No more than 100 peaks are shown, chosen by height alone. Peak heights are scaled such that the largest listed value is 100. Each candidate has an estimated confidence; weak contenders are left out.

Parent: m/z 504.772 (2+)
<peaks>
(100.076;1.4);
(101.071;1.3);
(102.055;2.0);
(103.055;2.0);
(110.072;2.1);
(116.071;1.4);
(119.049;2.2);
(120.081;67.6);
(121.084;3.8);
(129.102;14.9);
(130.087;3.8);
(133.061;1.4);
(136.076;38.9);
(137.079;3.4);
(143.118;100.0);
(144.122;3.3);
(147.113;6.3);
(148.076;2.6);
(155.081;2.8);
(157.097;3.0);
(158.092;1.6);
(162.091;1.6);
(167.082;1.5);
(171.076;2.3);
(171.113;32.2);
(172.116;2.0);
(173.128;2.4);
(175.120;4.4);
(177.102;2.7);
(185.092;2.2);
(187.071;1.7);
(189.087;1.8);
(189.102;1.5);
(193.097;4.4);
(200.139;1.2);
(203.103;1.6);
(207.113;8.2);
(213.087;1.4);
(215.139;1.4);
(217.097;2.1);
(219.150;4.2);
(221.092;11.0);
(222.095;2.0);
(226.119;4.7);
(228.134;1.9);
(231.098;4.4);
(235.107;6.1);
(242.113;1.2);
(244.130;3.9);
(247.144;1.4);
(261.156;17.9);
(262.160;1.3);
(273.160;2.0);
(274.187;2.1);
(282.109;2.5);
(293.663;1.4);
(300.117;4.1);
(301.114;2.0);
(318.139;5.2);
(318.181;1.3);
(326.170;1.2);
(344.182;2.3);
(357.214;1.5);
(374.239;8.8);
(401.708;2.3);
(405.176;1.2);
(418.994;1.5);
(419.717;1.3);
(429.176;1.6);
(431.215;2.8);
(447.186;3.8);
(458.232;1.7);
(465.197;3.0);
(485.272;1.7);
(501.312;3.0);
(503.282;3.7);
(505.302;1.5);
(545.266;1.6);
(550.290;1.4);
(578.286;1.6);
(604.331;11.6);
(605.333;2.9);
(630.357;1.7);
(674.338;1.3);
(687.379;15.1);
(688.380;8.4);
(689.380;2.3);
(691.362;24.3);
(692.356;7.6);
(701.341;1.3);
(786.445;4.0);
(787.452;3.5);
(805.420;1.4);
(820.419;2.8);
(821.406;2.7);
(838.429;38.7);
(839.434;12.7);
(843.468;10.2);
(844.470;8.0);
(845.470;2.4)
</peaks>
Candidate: AVFSTELNK, 98%
Modified residues: none
Calculated monoisotopic mass: 1007.5288 Da
Backbone bonds with an ion: 6 of 8
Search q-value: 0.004
Order taken from the database: A1-V2, T5-E6
Peak assignments:
ion	m/z
immonium E	102.055
immonium F	120.081
immonium F isotope	121.084
y1-H2O	129.102
y1-NH3	130.087
a2	143.118
a2 isotope	144.122
y1	147.113
ST-H2O internal	171.076
b2	171.113
b2 isotope	172.116
ST internal	189.087
LN-CO internal	200.139
TE-CO internal	203.103
FS-CO internal	207.113
TE-H2O internal	213.087
FS-H2O internal	217.097
VF-CO internal	219.150
LN internal	228.134
TE internal	231.098
FS internal	235.107
y2-NH3	244.130
VF internal	247.144
y2	261.156
y2 isotope	262.160
y5-H2O++	293.663
b3	318.181
TEL-H2O internal	326.170
TEL internal	344.182
y3-NH3	357.214
y3	374.239
y7++	419.717
STEL internal	431.215
FSTE internal	465.197
y4-H2O	485.272
y5	604.331
y5 isotope	605.333
y6-NH3	674.338
y6	691.362
y7-H2O	820.419
y7-NH3	821.406
y7	838.429
y7 isotope	839.434

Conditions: Protein digestion was performed with trypsin. Instrument: Q Exactive HF (fragmentation by HCD).